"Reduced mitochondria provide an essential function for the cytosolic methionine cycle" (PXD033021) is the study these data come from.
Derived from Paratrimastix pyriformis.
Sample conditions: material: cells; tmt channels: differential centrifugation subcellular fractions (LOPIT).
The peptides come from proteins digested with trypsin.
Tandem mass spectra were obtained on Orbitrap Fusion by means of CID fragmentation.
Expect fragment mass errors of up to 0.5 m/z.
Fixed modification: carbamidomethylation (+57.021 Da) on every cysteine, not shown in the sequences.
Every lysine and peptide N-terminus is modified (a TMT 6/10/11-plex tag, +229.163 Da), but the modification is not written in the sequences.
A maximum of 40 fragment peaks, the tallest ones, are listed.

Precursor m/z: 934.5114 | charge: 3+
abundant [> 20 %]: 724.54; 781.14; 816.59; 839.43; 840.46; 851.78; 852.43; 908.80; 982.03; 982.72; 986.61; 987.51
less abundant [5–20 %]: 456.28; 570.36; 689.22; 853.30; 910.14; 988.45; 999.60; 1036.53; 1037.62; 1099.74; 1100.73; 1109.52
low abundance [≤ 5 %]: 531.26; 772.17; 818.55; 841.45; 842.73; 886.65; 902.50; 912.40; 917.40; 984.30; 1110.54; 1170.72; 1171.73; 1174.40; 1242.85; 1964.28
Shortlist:
1) DGPAPQQLPGDAALAALFPTGQPALR, probability 90%
Precursor error: +1.7 ppm; Share of listed intensity explained: 79%; Backbone bonds with an ion: 10 of 25; From protein: Exportin-1/Importin-beta-like domain-containing protein (PAPYR_7513, A0ABQ8UFC4); Residues: 924-949
Explained peaks: 839.43 is y(8); 816.59 is b(15)^2; 908.80 is b(17)^2; 852.43 is b(16)^2; 986.61 is y(9); 840.46 is y(8) M+1; 781.14 is b(14)^2; 724.54 is b(13)^2; 982.03 is b(18)^2; 987.51 is y(9) M+1; 1036.53 is b(8); 456.28 is y(4); 1109.52 is b(21)^2; 1100.73 is b(21)-H2O^2; 1099.74 is y(10); 1037.62 is b(8) M+1; 570.36 is b(4); 1170.72 is y(11); 772.17 is b(14)-H2O^2